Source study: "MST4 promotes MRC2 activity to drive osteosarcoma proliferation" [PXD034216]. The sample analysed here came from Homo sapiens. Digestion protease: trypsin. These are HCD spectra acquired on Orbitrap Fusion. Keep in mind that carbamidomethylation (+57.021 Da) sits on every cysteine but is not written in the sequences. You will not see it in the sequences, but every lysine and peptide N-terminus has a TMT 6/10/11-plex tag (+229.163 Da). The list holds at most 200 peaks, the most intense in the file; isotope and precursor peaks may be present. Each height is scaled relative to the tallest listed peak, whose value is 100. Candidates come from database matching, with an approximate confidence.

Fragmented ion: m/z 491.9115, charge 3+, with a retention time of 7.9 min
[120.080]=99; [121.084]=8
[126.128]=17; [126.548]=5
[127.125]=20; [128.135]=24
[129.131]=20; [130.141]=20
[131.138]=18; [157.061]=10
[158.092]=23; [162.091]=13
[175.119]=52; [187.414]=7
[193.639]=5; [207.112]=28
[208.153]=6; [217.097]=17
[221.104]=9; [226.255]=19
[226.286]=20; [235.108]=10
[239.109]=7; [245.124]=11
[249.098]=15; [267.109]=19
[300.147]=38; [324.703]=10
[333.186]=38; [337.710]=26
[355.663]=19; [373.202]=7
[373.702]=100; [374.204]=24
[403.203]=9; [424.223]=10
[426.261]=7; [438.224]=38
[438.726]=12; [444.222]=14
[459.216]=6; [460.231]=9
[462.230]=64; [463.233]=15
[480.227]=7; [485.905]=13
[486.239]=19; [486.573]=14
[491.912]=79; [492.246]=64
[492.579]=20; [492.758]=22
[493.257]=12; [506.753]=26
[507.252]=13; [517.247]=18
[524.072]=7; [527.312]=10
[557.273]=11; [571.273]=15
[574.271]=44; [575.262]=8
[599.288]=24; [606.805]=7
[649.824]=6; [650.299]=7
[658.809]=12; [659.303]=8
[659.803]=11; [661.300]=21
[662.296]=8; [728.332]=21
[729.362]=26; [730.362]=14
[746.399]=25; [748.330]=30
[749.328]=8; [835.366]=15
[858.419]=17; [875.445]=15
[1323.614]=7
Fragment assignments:
175.119  y1 +R
333.186  y3 +AS
462.230  y4 +E
599.288  y5 +H
300.147  y5^2
728.332  y6 +E
193.639  b1^2 +R
746.399  b5
373.702  b5^2
875.445  b6 +E
438.224  b6^2
506.753  b7^2 +H
571.273  b8^2 +E
158.092  y1-NH3
245.124  y2-NH3
444.222  y4-H2O
355.663  y6-H2O^2
426.261  b2-NH3
527.312  b3-NH3
858.419  b6-NH3
485.905  prec-H2O^3
486.239  prec-NH3^3
491.912  prec^3
249.098  internal EH-H2O
267.109  internal EH
126.128  reporter ion
127.125  reporter ion
128.135  reporter ion
129.131  reporter ion
130.141  reporter ion
131.138  reporter ion
374.204  b5^2 isotope
438.726  b6^2 isotope
463.233  y4 isotope
486.573  prec-NH3^3 isotope
492.246  prec^3 isotope
492.579  prec^3 2nd isotope
507.252  b7^2 isotope
Call: RGTSDEHEASR (99%)
Modifications: only the fixed ones | Precursor mass error: -3.0 ppm | Explained intensity: 60% | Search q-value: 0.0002 | Protein: Katanin p60 ATPase-containing subunit A-like 1 (KATNAL1, Q9BW62) | Residues whose order the peaks leave open: G2-D5, A9-S10